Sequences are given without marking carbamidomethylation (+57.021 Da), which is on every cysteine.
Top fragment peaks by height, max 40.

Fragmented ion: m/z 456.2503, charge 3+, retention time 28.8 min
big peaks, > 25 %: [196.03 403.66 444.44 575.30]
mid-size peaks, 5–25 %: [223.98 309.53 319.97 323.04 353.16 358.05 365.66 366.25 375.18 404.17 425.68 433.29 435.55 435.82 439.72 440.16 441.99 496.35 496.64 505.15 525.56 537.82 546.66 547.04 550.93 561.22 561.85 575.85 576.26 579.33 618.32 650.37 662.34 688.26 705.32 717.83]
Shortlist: {"GKQ[+0.9840]FVTSFLPNK": "50%"}
Observed mass: 1365.729 Da
Annotation: y6^2+ 353.16, y3 358.05, b7-H2O^2+ 366.25, b7^2+ 375.18, y7^2+ 403.66, b9^2+ 505.15, b5 561.22, y5 618.32, b6 662.34, y6 705.32

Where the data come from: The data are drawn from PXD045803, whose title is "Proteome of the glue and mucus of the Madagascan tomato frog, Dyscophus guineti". The origin of the sample is Dyscophus guineti. Recorded for this sample: time: adult. The digest was prepared with trypsin. The instrument was Q Exactive. Low-resolution MS/MS; allow 0.5 m/z on fragment masses.